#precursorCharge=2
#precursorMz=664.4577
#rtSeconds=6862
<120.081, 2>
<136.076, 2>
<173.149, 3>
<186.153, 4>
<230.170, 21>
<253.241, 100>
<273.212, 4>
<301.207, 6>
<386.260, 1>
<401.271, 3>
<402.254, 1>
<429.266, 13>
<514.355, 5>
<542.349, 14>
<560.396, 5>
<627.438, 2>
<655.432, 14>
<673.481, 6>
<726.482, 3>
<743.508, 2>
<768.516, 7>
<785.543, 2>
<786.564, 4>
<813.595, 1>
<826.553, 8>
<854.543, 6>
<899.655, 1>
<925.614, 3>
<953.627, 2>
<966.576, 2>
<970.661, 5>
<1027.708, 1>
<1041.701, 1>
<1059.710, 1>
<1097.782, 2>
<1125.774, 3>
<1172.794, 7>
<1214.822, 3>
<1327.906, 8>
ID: (tmt)-AQILALLK(tmt) (leaning) or (tmt)-AQILLALK(tmt) (doubtful)
Peak identities (first sequence):
- 230.170: whole tag
- 273.212: a1
- 301.207: b1
- 401.271: a2
- 429.266: b2
- 514.355: y7^2
- 542.349: b3
- 627.438: a4
- 655.432: b4
- 673.481: y4
- 786.564: y5
- 899.655: y6
- 1027.708: y7
- 1327.906: parent

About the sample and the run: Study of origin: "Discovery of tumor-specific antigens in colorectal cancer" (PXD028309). This sample is of Homo sapiens origin. Cleavage enzyme: trypsin. What were the spectra measured on? Orbitrap Exploris 480.